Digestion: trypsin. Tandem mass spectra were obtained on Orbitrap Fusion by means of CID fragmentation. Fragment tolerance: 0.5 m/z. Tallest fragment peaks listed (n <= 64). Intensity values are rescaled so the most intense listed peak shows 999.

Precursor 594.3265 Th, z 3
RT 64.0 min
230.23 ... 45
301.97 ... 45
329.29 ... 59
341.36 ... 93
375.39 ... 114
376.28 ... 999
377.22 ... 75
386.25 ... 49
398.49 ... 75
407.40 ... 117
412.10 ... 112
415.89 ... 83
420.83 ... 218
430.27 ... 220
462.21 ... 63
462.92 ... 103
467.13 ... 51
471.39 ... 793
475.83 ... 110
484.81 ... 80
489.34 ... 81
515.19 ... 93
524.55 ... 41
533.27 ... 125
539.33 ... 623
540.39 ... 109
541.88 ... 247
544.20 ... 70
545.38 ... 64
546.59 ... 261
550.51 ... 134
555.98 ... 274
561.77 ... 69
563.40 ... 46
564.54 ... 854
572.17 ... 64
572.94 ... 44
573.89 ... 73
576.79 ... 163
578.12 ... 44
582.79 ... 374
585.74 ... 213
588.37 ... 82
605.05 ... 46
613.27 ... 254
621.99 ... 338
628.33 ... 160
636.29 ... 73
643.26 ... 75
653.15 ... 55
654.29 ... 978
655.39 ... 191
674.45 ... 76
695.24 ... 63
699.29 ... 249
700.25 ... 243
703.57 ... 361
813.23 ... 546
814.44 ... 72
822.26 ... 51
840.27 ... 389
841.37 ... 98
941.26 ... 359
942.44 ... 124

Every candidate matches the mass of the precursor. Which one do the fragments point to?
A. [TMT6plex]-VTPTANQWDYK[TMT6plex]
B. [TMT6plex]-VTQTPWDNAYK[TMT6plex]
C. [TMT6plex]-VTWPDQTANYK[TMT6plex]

A = [TMT6plex]-VTPTANQWDYK[TMT6plex]. Matched b and y ions by option: 13 for A, 6 for B and 5 for C.

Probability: 0.99
Peak identities:
376.28	y1
654.29	y3
564.54	b8²⁺
471.39	b7²⁺
539.33	y2
813.23	b6
840.27	y4
703.57	b10²⁺
941.26	b7
621.99	b9²⁺
699.29	b5
541.88	y6²⁺
430.27	b2
420.83	y4²⁺
655.39	y3 iso1
628.33	b4
942.44	b7 iso1
407.40	b6²⁺
475.83	y5-H2O²⁺
540.39	y2 iso1
841.37	y4 iso1
341.36	b5-H2O²⁺
588.37	prec-H2O³⁺
484.81	y5²⁺
377.22	y1 iso1
636.29	y3-H2O
462.21	b7-H2O²⁺
329.29	b1